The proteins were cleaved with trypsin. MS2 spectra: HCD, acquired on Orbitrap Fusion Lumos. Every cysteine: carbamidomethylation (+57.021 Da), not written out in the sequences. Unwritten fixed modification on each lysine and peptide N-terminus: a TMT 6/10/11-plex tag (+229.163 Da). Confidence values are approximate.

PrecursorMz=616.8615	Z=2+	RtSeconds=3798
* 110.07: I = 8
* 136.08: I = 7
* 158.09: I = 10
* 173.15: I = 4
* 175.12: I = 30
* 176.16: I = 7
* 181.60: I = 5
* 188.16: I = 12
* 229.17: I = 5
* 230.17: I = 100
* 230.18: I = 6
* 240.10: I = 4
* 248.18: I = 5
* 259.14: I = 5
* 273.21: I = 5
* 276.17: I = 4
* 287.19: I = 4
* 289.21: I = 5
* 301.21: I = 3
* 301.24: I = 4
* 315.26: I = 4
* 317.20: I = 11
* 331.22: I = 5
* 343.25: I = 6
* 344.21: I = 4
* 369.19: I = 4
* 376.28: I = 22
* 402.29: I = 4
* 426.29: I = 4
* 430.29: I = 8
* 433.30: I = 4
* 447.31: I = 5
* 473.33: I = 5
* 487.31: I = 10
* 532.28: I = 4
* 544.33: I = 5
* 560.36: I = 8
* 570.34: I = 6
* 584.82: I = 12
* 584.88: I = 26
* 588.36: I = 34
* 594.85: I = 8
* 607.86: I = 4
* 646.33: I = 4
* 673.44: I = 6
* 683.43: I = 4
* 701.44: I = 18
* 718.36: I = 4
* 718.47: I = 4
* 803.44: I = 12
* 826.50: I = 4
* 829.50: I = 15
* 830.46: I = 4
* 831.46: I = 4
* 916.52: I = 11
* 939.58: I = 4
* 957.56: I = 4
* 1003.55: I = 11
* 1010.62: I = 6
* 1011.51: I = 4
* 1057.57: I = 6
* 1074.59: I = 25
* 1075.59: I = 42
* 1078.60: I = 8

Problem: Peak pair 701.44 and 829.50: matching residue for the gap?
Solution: For a gap of 128.06, the match is glutamine (Q), with residue mass 128.06.

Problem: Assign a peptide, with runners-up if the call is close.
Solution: SLGTIQQTR
Probability correct: 0.99

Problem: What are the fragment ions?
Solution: cleaved tag = 230.17, b4 = 588.36, y1 = 175.12, b5 = 701.44, b6 = 829.50, y7 = 803.44, y8 = 916.52, b1 = 317.20, y1-17 = 158.09, b3 = 487.31, b2 = 430.29, a4 = 560.36, b4-18 = 570.34, a5 = 673.44, y2-17 = 259.14, a1 = 289.21, precursor-18^2 = 607.86, b5-18 = 683.43, b7 = 957.56, y4 = 532.28, y2 = 276.17, a2 = 402.29

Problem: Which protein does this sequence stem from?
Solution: HEAT repeat-containing protein 1 (A0A480TPM0), residues 1173 to 1181; the same sequence is also encoded elsewhere (other genes: 19).

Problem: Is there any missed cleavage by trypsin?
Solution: It has none.